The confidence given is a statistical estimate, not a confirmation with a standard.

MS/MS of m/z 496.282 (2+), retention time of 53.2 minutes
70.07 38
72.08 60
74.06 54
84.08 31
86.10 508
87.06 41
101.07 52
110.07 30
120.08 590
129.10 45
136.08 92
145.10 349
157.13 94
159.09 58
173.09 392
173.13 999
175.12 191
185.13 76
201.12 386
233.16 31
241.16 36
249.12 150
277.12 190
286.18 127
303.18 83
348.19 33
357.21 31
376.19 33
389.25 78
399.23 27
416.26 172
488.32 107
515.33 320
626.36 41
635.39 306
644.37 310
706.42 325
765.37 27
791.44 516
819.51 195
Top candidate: SLFEVLQR
Conf.: 99%
Mods: none
Molecular formula: C45H74N12O13
Calculated mass: 990.5498 Da
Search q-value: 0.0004
Observed mass: 990.549 Da
Matched peaks:
70.07 38 n/a
72.08 60 V immonium
74.06 54 n/a
84.08 31 n/a
86.10 508 L/I immonium
87.06 41 n/a
101.07 52 Q immonium
110.07 30 n/a
120.08 590 F immonium
129.10 45 n/a
136.08 92 n/a
145.10 349 n/a
157.13 94 n/a
159.09 58 n/a
173.09 392 n/a
173.13 999 a(2)
175.12 191 y(1)
185.13 76 n/a
201.12 386 b(2)
233.16 31 n/a
241.16 36 n/a
249.12 150 int FE-28
277.12 190 int FE
286.18 127 n/a
303.18 83 y(2)
348.19 33 b(3)
357.21 31 n/a
376.19 33 int FEV
389.25 78 n/a
399.23 27 y(3)-17
416.26 172 y(3)
488.32 107 n/a
515.33 320 y(4)
626.36 41 y(5)-18
635.39 306 n/a
644.37 310 y(5)
706.42 325 n/a
765.37 27 n/a
791.44 516 y(6)
819.51 195 n/a
Probable co-eluting peptide: TALAFVTLR (2+), giving b(2) 173.09, b(3) 286.18, b(4) 357.21, y(3) 389.25, y(4) 488.32, y(5) 635.39, y(6) 706.42, y(7) 819.51

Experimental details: The peptides come from proteins digested with trypsin. The instrument used was Q Exactive HF.